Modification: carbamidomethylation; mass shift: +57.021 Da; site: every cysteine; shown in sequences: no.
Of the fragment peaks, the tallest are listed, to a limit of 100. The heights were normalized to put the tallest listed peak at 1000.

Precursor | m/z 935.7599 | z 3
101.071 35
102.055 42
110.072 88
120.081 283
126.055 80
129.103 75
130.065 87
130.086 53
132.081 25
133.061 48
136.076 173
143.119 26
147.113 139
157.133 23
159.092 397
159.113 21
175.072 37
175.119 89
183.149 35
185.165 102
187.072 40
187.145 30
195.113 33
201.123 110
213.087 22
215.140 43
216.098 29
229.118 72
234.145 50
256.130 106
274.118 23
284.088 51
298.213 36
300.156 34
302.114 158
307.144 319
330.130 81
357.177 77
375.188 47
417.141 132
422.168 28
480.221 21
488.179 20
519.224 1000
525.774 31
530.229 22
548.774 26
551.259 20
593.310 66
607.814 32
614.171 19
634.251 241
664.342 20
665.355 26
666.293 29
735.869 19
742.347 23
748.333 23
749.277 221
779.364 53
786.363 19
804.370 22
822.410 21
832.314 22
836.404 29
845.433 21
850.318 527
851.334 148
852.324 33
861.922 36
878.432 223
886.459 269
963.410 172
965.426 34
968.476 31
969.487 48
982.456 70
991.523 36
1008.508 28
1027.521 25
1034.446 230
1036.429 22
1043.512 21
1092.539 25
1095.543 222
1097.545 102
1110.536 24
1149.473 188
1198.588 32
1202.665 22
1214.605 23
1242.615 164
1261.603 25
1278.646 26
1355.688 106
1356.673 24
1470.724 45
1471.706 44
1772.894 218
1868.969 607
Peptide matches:
  SSVTQGGLHDLFIDWDALTDDPDCK	confident
Calculated monoisotopic mass: 2804.2599 Da; Error: -0.7 ppm; Protein: Diacylglycerol kinase (Tb08.5H5.570, Q57UI6); Residues: 278-302; Organism: Trypanosoma brucei; Precursor neutral mass: 2804.258 Da; Order not fixed by the main ion series: V3-T4, Q5-D10
Ion assignments: 147.11 (y1+) | 307.14 (y2+) | 422.17 (y3+) | 519.22 (y4+) | 634.25 (y5+) | 749.28 (y6+) | 850.32 (y7+) | 963.41 (y8+) | 1034.45 (y9+) | 1149.47 (y10+) | 175.07 (b2+) | 375.19 (b4+) | 982.46 (b10+) | 1095.54 (b11+) | 1242.62 (b12+) | 1355.69 (b13+) | 1470.72 (b14+) | 735.87 (b14++) | 129.10 (y1-H2O+) | 130.09 (y1-NH3+) | 832.31 (y7-H2O+) | 256.13 (b3-H2O+) | 357.18 (b4-H2O+) | 965.43 (b10-NH3+) | 187.07 (DA internal) | 187.15 (LT-CO internal) | 201.12 (VT internal) | 213.09 (DP internal) | 215.14 (LT internal) | 229.12 (DL internal) | 274.12 (DW-CO internal) | 300.16 (DAL internal) | 302.11 (DW internal) | 417.14 (DWD internal) | 488.18 (DWDA internal) | 530.23 (IDWD internal) | 101.07 (Imm-Q) | 110.07 (Imm-H) | 120.08 (Imm-F) | 159.09 (Imm-W)

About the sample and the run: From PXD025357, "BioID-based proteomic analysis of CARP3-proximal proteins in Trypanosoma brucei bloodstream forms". Derived from Trypanosoma brucei. Experimental condition: material: cells; time: bloodstream form. Proteins were proteolysed with trypsin. Instrument for these spectra: Q Exactive. Fragment m/z values are singly charged equivalents where a charge could be assigned, and as recorded otherwise.